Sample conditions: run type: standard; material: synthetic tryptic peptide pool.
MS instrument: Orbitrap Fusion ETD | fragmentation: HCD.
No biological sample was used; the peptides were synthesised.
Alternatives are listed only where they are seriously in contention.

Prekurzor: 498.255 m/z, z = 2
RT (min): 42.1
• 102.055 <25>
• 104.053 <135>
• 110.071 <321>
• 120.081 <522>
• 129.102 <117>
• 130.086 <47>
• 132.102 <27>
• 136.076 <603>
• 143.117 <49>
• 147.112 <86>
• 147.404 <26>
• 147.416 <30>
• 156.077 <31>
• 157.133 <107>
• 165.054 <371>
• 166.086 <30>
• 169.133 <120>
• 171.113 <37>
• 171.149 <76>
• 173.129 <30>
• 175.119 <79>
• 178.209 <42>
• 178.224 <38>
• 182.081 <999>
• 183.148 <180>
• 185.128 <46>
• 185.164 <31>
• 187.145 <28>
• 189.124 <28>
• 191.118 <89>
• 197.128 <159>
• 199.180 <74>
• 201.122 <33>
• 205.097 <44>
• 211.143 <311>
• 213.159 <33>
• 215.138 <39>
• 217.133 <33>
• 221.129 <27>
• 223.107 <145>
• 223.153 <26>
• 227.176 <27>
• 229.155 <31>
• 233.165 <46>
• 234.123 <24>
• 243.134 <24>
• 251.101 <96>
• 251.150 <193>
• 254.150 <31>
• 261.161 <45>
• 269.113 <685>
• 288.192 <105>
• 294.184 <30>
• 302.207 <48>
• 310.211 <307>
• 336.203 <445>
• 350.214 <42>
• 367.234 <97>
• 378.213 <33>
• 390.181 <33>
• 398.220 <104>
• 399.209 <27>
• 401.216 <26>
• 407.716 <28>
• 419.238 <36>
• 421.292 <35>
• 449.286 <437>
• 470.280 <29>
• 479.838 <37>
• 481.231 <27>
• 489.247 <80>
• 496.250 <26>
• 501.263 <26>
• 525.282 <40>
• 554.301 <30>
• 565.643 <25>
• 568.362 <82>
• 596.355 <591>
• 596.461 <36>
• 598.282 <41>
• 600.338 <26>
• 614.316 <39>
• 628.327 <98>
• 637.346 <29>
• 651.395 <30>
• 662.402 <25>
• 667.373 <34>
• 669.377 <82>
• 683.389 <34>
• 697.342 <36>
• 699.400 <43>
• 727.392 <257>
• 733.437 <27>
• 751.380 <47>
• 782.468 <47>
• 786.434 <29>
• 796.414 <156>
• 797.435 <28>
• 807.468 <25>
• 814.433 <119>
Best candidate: VVHLFMSY
Confidence: confident
Modifications: none
Molecular formula: C48H70N10O11S
Backbone bonds with an ion: 5 of 7
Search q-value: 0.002
Residues whose order the peaks leave open: V1-H3
Peak labels: 104.053: imm(M), 110.071: imm(H), 120.081: imm(F), 136.076: imm(Y), 171.149: a2, 182.081: y1, 223.153: HL-CO internal, 233.165: LF-CO internal, 251.101: y2-H2O, 251.150: HL internal, 261.161: LF internal, 269.113: y2, 336.203: b3, 350.214: VHL internal, 390.181: y6-H2O++, 398.220: HLF internal, 407.716: b7++, 421.292: a4, 449.286: b4, 489.247: p-H2O++, 568.362: a5, 596.355: b5, 699.400: a6, 727.392: b6, 786.434: a7, 796.414: b7-H2O, 814.433: b7